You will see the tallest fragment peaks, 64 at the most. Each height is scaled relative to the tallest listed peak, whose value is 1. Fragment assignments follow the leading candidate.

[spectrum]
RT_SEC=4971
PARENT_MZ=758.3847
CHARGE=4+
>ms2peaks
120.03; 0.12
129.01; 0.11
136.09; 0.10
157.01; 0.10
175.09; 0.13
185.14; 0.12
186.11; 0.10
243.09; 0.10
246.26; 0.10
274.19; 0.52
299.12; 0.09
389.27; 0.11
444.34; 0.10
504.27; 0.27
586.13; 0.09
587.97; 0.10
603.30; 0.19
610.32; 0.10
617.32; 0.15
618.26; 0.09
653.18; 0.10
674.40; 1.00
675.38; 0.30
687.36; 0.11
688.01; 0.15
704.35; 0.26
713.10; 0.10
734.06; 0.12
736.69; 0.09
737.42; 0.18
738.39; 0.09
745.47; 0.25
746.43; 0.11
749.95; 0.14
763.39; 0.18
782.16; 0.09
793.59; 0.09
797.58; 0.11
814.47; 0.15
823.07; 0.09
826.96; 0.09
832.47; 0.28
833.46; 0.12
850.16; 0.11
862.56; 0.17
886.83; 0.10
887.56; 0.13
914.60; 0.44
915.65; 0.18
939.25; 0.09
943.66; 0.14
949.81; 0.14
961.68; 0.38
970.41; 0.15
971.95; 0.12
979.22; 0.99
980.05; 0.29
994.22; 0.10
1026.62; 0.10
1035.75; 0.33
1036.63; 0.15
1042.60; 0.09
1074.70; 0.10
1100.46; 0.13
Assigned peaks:
175.09: y1 +R
274.19: y2 +V
389.27: y3 +D
504.27: y4 +D
617.32: y5 +I
674.40: y6 +G
745.47: y7 +A
832.47: y8 +S
961.68: y9 +E
1074.70: y10 +L
1042.60: y20²⁺
185.14: b2 +LA
687.36: b6
587.97: b10²⁺
793.59: b15²⁺
850.16: b16²⁺ +L
914.60: b17²⁺ +E
979.22: b18²⁺ +E
1035.75: b19²⁺ +L
814.47: y8-H2O
1026.62: b19-H2O²⁺
749.95: b14²⁺ or y21³⁺
136.09: immonium Y
675.38: y6 isotope
746.43: y7 isotope
833.46: y8 isotope
Shortlist:
#1 LAYTTHPYARPGIGSLEELESAGIDDVR, high, 99%
Mods: none | Calculated mass: 3029.5094 Da | Mass error: +0.1 ppm | Matched intensity: 58% | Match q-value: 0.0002 | Measured neutral mass: 3029.510 Da

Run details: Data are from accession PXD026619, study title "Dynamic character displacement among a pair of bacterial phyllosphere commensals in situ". The study covers Rhizobium sp. Leaf68 and Sphingomonas sp. Leaf257. Proteolysis was carried out with trypsin. Spectra from Orbitrap Fusion, fragmentation method HCD. Fragment m/z values are accurate only to about 0.5.